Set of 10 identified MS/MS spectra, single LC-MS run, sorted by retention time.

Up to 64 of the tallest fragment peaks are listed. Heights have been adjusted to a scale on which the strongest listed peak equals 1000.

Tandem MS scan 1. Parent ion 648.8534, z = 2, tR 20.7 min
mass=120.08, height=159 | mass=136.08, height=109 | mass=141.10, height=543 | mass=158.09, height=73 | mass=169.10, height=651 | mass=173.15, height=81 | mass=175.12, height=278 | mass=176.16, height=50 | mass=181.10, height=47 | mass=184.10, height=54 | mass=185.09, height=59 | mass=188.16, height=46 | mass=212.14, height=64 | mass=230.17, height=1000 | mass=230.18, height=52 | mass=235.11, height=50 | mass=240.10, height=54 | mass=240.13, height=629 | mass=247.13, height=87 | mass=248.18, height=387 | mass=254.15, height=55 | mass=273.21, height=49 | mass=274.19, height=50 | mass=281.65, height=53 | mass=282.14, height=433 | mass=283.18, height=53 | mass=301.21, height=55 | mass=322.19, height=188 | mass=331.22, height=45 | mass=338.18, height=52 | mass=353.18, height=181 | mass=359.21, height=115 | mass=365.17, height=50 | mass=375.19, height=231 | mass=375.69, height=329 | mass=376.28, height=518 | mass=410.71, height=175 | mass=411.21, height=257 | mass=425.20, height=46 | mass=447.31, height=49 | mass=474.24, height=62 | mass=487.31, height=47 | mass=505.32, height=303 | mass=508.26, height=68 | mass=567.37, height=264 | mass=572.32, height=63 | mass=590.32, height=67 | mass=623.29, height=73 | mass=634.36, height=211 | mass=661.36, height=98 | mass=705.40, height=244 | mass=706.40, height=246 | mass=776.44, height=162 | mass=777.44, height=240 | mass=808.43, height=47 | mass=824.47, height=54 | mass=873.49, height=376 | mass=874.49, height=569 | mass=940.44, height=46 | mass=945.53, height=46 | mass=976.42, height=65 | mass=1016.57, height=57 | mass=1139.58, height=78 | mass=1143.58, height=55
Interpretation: [+42.0106]-AAPAAPAAEEK[+229.1629] (confidence 99%)
Modified residues: acetylation on the N-terminus and a TMT 6/10/11-plex tag on K11
Error: -0.1 ppm
Share of listed intensity explained: 38%
Organism: Rattus norvegicus
Precursor neutral mass: 1295.692 Da
Assigned peaks: 376.28 y1; 505.32 y2; 634.36 y3; 705.40 y4; 776.44 y5; 873.49 y6; 185.09 b2; 282.14 b3; 353.18 b4; 487.31 y2-H2O; 254.15 a3; 240.13 int(APA); 230.17 whole tag

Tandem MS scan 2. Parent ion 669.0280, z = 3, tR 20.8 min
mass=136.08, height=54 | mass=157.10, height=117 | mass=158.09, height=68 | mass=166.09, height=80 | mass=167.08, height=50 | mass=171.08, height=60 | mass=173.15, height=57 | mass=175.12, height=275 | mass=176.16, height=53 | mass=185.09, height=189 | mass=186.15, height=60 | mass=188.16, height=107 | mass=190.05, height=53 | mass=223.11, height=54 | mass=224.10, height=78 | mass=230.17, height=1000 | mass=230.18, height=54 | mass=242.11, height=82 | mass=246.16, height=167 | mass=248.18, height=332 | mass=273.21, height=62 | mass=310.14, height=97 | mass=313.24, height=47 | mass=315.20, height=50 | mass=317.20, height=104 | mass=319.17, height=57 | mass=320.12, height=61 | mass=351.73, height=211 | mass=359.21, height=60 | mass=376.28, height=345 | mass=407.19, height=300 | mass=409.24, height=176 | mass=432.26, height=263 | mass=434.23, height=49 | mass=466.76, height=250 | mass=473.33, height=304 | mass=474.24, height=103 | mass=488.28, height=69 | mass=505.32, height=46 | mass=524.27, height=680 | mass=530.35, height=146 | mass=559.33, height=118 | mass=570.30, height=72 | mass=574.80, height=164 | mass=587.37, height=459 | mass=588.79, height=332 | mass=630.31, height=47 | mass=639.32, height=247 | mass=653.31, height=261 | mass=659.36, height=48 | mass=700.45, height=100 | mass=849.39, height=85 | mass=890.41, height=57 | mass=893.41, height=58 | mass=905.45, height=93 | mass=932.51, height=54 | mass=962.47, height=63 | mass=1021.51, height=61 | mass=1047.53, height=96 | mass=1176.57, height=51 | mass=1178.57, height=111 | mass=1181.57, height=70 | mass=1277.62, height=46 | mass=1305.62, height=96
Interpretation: [+229.1629]-K[+229.1629]DDDDEEIGGPK[+229.1629] (confidence 99%)
Modified residues: a TMT 6/10/11-plex tag on the N-terminus, a TMT 6/10/11-plex tag on K1 and a TMT 6/10/11-plex tag on K12
Error: +0.1 ppm
Share of listed intensity explained: 50%
Organism: Rattus norvegicus
Precursor neutral mass: 2004.062 Da
Assigned peaks: 376.28 y1; 473.33 y2; 530.35 y3; 587.37 y4; 700.45 y5; 351.73 b2^2+; 409.24 b3^2+; 932.51 b4; 466.76 b4^2+; 1047.53 b5; 524.27 b5^2+; 1176.57 b6; 588.79 b6^2+; 1305.62 b7; 653.31 b7^2+; 1277.62 a7; 230.17 whole tag

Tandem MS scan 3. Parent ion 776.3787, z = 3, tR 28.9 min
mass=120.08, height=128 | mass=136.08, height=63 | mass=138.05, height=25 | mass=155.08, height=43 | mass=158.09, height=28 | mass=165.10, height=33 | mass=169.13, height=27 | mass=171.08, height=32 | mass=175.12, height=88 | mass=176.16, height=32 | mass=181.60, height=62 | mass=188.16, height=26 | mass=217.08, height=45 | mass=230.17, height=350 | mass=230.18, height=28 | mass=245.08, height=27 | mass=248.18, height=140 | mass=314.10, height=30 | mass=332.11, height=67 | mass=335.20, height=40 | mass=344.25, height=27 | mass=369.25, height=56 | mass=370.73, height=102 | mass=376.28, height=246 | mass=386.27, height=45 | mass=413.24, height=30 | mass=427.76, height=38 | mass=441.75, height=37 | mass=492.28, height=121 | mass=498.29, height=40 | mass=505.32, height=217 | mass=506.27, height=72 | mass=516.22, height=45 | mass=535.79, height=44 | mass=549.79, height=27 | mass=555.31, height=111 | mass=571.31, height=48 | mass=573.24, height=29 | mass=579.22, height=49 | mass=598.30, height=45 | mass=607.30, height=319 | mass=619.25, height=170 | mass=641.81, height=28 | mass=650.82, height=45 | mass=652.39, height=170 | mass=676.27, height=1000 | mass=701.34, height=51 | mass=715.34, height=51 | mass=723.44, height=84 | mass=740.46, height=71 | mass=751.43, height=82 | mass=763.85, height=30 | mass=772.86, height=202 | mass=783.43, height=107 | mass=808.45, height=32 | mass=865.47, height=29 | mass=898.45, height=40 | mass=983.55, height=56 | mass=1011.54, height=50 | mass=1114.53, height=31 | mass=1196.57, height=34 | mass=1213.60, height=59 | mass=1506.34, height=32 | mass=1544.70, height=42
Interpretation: [+229.1629]-REGPVGGESDSEDMFEK[+229.1629] (confidence 99%)
Modified residues: a TMT 6/10/11-plex tag on the N-terminus and a TMT 6/10/11-plex tag on K17
Error: -0.4 ppm
Share of listed intensity explained: 54%
Organism: Rattus norvegicus
Precursor neutral mass: 2326.114 Da
Assigned peaks: 376.28 y1; 505.32 y2; 652.39 y3; 783.43 y4; 898.45 y5; 1114.53 y7; 386.27 b1; 335.20 b4^2+; 413.24 b6^2+; 441.75 b7^2+; 1011.54 b8; 506.27 b8^2+; 549.79 b9^2+; 1213.60 b10; 607.30 b10^2+; 650.82 b11^2+; 715.34 b12^2+; 1544.70 b13; 772.86 b13^2+; 498.29 b2-NH3; 555.31 b3-NH3; 751.43 b5-NH3; 808.45 b6-NH3; 865.47 b7-NH3; 1196.57 b10-NH3; 598.30 b10-H2O^2+; 641.81 b11-H2O^2+; 763.85 b13-H2O^2+; 983.55 a8; 155.08 int(GP); 217.08 int(ES); 245.08 int(ED); 314.10 int(ESD-H2O); 332.11 int(ESD); 120.08 imm F; 230.17 whole tag

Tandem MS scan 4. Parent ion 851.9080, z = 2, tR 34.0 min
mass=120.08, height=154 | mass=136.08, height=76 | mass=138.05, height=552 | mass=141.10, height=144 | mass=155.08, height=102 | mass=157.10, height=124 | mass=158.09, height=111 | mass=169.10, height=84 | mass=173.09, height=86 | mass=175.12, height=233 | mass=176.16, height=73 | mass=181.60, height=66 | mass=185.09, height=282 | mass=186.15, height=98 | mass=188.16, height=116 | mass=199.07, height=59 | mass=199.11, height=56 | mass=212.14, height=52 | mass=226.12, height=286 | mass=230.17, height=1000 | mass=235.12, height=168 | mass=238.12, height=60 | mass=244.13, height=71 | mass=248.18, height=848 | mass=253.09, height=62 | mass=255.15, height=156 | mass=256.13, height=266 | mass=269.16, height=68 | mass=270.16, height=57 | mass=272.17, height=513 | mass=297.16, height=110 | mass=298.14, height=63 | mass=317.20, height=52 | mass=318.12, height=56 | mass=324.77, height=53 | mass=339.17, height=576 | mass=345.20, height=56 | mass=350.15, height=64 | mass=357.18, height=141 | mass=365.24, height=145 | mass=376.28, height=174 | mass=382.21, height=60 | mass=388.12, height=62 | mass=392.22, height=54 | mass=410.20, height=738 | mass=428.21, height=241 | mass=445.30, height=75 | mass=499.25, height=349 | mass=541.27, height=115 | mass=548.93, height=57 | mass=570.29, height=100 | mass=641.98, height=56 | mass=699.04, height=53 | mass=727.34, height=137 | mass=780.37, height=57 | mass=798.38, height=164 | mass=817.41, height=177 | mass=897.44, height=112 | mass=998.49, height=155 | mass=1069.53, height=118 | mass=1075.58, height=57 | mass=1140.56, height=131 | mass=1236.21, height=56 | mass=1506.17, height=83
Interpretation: [+42.0106]-AAATAAAATVAGEGM[+15.9949]EPR (confidence 90%)
Modified residues: acetylation on the N-terminus and oxidation on M15
Error: +1.3 ppm
Share of listed intensity explained: 48%
Organism: Rattus norvegicus
Precursor neutral mass: 1701.801 Da
Assigned peaks: 175.12 y1; 272.17 y2; 185.09 b2; 256.13 b3; 357.18 b4; 428.21 b5; 499.25 b6; 570.29 b7; 158.09 y1-NH3; 255.15 y2-NH3; 541.27 y5-CH4SO; 727.34 y7-CH4SO; 798.38 y8-CH4SO; 897.44 y9-CH4SO; 998.49 y10-CH4SO; 1069.53 y11-CH4SO; 1140.56 y12-CH4SO; 238.12 b3-H2O; 339.17 b4-H2O; 410.20 b5-H2O; 157.10 a2; 226.12 int(AAT-H2O); 244.13 int(AAT)

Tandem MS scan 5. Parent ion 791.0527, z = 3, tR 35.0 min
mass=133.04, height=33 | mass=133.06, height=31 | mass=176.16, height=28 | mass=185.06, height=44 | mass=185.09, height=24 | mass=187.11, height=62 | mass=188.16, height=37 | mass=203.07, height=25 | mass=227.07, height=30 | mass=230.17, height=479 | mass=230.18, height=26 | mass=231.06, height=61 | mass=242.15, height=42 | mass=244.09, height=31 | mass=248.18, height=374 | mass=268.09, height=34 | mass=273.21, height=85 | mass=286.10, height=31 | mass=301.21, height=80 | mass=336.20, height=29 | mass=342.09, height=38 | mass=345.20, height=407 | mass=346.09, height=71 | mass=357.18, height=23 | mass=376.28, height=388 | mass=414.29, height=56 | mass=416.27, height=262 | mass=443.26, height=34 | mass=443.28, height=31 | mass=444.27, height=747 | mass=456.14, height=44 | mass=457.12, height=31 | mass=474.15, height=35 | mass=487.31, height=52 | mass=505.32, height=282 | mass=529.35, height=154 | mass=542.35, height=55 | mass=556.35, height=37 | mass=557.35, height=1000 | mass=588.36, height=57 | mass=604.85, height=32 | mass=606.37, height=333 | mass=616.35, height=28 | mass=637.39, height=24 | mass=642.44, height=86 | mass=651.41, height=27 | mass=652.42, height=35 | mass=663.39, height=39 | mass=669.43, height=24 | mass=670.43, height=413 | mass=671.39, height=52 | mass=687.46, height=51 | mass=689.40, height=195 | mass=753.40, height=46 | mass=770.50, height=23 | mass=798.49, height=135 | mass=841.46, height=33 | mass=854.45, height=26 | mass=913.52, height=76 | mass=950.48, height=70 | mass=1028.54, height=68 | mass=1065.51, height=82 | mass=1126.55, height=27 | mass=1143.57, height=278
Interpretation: [+229.1629]-DVILQDDDVDC[+57.0215]TM[+15.9949]TEK[+229.1629] (confidence 99%)
Modified residues: a TMT 6/10/11-plex tag on the N-terminus, carbamidomethylation on C11, oxidation on M13 and a TMT 6/10/11-plex tag on K16
Error: +1.1 ppm
Share of listed intensity explained: 80%
Organism: Rattus norvegicus
Precursor neutral mass: 2370.136 Da
Assigned peaks: 376.28 y1; 505.32 y2; 606.37 y3; 753.40 y4; 854.45 y5; 345.20 b1; 444.27 b2; 557.35 b3; 670.43 b4; 798.49 b5; 913.52 b6; 1028.54 b7; 1143.57 b8; 487.31 y2-H2O; 588.36 y3-H2O; 689.40 y4-CH4SO; 950.48 y6-CH4SO; 1065.51 y7-CH4SO; 652.42 b4-H2O; 1126.55 b8-NH3; 416.27 a2; 529.35 a3; 642.44 a4; 770.50 a5; 203.07 int(DD-CO); 231.06 int(DD); 242.15 int(LQ); 244.09 int(QD); 346.09 int(DDD); 357.18 int(LQD); 474.15 int(QDDD); 133.04 imm C(cam); 230.17 whole tag

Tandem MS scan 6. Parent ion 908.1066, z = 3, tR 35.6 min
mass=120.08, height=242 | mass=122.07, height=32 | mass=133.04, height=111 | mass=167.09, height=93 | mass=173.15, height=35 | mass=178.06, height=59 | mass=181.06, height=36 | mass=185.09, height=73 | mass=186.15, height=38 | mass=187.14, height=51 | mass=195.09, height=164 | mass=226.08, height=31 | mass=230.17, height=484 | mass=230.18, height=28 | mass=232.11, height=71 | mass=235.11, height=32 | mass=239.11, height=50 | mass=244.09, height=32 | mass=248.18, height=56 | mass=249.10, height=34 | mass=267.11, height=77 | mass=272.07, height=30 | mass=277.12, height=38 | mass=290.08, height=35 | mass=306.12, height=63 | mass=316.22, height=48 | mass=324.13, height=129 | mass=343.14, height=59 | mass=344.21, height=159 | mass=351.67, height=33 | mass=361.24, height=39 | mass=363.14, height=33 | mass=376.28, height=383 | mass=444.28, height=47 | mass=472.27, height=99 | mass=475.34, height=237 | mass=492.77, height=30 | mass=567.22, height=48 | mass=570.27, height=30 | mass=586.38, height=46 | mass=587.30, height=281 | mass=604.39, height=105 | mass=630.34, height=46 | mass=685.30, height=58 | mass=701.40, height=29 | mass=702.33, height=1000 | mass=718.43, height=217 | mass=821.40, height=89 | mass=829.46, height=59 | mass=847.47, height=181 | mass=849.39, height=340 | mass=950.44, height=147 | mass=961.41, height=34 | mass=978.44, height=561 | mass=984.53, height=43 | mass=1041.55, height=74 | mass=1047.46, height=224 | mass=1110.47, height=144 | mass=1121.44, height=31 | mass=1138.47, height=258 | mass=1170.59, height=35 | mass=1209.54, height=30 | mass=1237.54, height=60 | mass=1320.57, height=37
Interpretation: [+229.1629]-NQDDFEC[+57.0215]VTTLEGHENEVK[+229.1629] (confidence 99%)
Modified residues: a TMT 6/10/11-plex tag on the N-terminus, carbamidomethylation on C7 and a TMT 6/10/11-plex tag on K19
Error: +0.8 ppm
Share of listed intensity explained: 86%
Precursor neutral mass: 2721.298 Da
Assigned peaks: 376.28 y1; 475.34 y2; 604.39 y3; 718.43 y4; 847.47 y5; 984.53 y6; 492.77 y6^2+; 1041.55 y7; 1170.59 y8; 344.21 b1; 472.27 b2; 587.30 b3; 702.33 b4; 849.39 b5; 978.44 b6; 1138.47 b7; 1237.54 b8; 586.38 y3-H2O; 701.40 y4-NH3; 829.46 y5-H2O; 570.27 b3-NH3; 685.30 b4-NH3; 961.41 b6-NH3; 1121.44 b7-NH3; 1320.57 b9-H2O; 316.22 a1; 444.28 a2; 821.40 a5; 950.44 a6; 1110.47 a7; 1209.54 a8; 167.09 int(GH-CO); 195.09 int(GH); 239.11 int(HE-CO); 244.09 int(QD); 249.10 int(HE-H2O); 267.11 int(HE); 272.07 int(EC[+57.0215]-H2O); 277.12 int(FE); 290.08 int(EC[+57.0215]); 306.12 int(EGH-H2O); 324.13 int(EGH); 120.08 imm F; 133.04 imm C(cam); 230.17 whole tag

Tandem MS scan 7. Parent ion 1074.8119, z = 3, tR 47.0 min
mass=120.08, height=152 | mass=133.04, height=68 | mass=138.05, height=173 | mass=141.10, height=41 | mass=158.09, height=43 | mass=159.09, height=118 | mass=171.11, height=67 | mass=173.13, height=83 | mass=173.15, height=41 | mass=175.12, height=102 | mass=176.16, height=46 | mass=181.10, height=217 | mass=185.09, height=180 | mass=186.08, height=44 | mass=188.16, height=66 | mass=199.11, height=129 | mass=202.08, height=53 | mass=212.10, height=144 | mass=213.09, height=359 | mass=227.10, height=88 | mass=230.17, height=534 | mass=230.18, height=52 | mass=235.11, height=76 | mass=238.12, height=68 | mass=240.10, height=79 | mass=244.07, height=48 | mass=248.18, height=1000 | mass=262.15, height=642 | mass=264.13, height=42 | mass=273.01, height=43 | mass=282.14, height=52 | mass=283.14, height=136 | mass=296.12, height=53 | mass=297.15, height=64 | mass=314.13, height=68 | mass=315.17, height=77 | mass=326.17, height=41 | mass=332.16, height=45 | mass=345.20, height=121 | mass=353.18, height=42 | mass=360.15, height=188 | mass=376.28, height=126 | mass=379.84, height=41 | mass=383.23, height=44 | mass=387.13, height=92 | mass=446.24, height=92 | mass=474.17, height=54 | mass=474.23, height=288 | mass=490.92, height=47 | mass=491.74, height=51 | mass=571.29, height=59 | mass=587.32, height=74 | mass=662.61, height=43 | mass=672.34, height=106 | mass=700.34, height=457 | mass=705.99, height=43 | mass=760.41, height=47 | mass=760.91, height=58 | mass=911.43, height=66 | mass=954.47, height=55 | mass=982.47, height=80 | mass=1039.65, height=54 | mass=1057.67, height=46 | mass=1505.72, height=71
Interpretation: [+229.1629]-DEPEPNAC[+57.0215]EQVSWFPEC[+57.0215]TTEIPDSR (confidence 90%)
Modified residues: a TMT 6/10/11-plex tag on the N-terminus, carbamidomethylation on C8 and carbamidomethylation on C17
Error: +0.6 ppm
Share of listed intensity explained: 47%
Organism: Rattus norvegicus
Precursor neutral mass: 3221.414 Da
Assigned peaks: 175.12 y1; 262.15 y2; 587.32 y5; 345.20 b1; 474.23 b2; 571.29 b3; 700.34 b4; 911.43 b6; 982.47 b7; 158.09 y1-NH3; 360.15 y3-NH3; 446.24 a2; 672.34 a4; 954.47 a7; 283.14 int(PNA); 297.15 int(QVS-H2O); 315.17 int(QVS); 326.17 int(IPD); 387.13 int(PEC[+57.0215]); 120.08 imm F; 133.04 imm C(cam); 159.09 imm W; 230.17 whole tag

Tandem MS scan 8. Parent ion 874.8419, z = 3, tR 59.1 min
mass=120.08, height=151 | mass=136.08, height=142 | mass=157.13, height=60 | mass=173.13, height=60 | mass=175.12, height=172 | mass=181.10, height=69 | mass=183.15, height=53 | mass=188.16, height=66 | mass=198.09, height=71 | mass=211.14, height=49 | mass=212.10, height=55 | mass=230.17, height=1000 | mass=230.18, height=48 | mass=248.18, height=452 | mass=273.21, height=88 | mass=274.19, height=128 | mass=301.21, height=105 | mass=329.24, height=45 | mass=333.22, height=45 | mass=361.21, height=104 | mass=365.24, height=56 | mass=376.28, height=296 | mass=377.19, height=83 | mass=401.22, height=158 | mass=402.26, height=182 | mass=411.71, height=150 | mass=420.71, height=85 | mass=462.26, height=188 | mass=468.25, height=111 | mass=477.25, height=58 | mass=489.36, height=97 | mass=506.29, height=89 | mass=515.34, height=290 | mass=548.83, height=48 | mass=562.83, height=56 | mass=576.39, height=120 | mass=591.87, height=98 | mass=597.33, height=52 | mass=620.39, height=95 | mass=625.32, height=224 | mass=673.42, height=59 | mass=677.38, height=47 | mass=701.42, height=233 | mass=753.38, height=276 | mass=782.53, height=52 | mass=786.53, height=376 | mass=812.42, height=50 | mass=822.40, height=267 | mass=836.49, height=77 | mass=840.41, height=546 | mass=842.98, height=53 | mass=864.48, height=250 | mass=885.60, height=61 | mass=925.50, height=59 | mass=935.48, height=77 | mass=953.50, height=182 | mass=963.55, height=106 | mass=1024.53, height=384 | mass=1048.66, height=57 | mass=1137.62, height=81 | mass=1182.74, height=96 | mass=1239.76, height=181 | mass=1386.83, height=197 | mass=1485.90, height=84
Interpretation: [+229.1629]-MTYQSIAIVFGPTLLK[+229.1629]PER (confidence 99%)
Modified residues: a TMT 6/10/11-plex tag on the N-terminus and a TMT 6/10/11-plex tag on K16
Error: +0.7 ppm
Share of listed intensity explained: 53%
Organism: Rattus norvegicus
Precursor neutral mass: 2621.504 Da
Assigned peaks: 175.12 y1; 401.22 y3; 1182.74 y8; 591.87 y8^2+; 1239.76 y9; 620.39 y9^2+; 1386.83 y10; 1485.90 y11; 361.21 b1; 462.26 b2; 625.32 b3; 753.38 b4; 840.41 b5; 953.50 b6; 1024.53 b7; 1137.62 b8; 822.40 b5-H2O; 935.48 b6-H2O; 333.22 a1; 597.33 a3; 812.42 a5; 925.50 a6; 782.53 int(PTLLK[+229.1629]); 120.08 imm F; 136.08 imm Y; 230.17 whole tag
Likely interfering peptide: [+229.1629]-ATLWYVPLSLK[+229.1629] (2+), giving 376.28 y1; 402.26 b2; 489.36 y2; 515.34 b3; 576.39 y3; 701.42 b4; 786.53 y5; 864.48 b5; 885.60 y6; 963.55 b6; 1048.66 y7

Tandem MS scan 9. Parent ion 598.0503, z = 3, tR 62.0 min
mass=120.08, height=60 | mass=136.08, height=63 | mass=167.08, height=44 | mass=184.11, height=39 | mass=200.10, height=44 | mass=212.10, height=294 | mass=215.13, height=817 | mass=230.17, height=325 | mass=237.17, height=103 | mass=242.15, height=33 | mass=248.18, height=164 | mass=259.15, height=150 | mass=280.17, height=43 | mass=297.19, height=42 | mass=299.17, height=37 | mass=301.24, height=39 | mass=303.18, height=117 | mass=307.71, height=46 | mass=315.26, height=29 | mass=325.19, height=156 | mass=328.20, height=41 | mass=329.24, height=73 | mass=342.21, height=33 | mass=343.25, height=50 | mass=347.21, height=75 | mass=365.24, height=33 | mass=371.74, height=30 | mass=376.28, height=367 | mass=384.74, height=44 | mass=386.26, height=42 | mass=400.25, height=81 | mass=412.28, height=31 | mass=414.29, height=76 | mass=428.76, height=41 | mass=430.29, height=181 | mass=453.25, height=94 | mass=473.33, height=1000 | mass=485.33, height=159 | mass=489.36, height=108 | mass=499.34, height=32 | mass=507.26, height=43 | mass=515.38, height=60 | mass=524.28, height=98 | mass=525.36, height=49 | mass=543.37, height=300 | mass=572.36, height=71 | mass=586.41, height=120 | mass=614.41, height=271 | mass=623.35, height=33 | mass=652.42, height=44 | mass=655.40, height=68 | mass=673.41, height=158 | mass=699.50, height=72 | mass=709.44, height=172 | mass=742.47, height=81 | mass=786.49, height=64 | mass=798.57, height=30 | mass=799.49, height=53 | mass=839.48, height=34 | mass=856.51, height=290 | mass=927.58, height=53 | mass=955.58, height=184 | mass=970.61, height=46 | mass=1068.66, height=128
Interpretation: [+229.1629]-TLQTIALLGYLK[+229.1629] (confidence 90%)
Modified residues: a TMT 6/10/11-plex tag on the N-terminus and a TMT 6/10/11-plex tag on K12
Error: +0.8 ppm
Share of listed intensity explained: 19%
Organism: Rattus norvegicus
Precursor neutral mass: 1791.129 Da
Assigned peaks: 376.28 y1; 489.36 y2; 652.42 y3; 709.44 y4; 572.36 b3; 673.41 b4; 786.49 b5; 970.61 b7; 655.40 b4-H2O; 136.08 imm Y; 230.17 whole tag

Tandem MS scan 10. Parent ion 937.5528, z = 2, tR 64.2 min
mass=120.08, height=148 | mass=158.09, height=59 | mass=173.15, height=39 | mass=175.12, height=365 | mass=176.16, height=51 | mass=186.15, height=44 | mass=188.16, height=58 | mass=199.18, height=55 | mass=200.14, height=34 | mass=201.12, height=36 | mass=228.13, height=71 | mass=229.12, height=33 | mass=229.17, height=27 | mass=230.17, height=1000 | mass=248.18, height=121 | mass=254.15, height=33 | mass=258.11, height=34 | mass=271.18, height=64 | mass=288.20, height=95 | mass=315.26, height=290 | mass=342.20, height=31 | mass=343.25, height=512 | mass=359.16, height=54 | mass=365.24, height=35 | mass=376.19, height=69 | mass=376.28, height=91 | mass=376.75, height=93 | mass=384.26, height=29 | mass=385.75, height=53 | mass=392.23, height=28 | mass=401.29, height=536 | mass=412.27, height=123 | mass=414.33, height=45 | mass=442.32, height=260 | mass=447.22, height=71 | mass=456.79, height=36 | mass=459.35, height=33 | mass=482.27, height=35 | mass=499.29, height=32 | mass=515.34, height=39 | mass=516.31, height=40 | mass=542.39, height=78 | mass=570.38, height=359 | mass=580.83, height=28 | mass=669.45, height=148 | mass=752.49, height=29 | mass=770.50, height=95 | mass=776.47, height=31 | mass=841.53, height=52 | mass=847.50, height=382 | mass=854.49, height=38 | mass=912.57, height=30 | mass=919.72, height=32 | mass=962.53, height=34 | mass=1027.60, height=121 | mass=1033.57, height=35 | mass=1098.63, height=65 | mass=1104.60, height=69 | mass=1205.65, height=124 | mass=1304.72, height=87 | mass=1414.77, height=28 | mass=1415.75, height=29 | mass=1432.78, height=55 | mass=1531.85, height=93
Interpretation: [+229.1629]-IVQVTAADAFLDLIR (confidence 99%)
Modified residues: a TMT 6/10/11-plex tag on the N-terminus
Error: +1.8 ppm
Share of listed intensity explained: 84%
Organism: Rattus norvegicus
Precursor neutral mass: 1873.091 Da
Assigned peaks: 175.12 y1; 288.20 y2; 401.29 y3; 516.31 y4; 776.47 y6; 847.50 y7; 962.53 y8; 1033.57 y9; 1104.60 y10; 1205.65 y11; 1304.72 y12; 1432.78 y13; 1531.85 y14; 343.25 b1; 442.32 b2; 570.38 b3; 669.45 b4; 770.50 b5; 841.53 b6; 912.57 b7; 1027.60 b8; 1098.63 b9; 158.09 y1-NH3; 271.18 y2-NH3; 384.26 y3-NH3; 499.29 y4-NH3; 1414.77 y13-H2O; 1415.75 y13-NH3; 752.49 b5-H2O; 315.26 a1; 414.33 a2; 542.39 a3; 200.14 int(VQ-CO); 201.12 int(VT); 228.13 int(VQ); 229.12 int(LD); 258.11 int(AAD); 342.20 int(LDL); 359.16 int(TAAD); 376.19 int(FLD); 447.22 int(DAFL); 120.08 imm F; 230.17 whole tag

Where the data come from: Taxonomy: Rattus norvegicus. Conditions of this sample: material: whole brain. The protease used was trypsin. Recorded with HCD fragmentation (instrument: Orbitrap Fusion).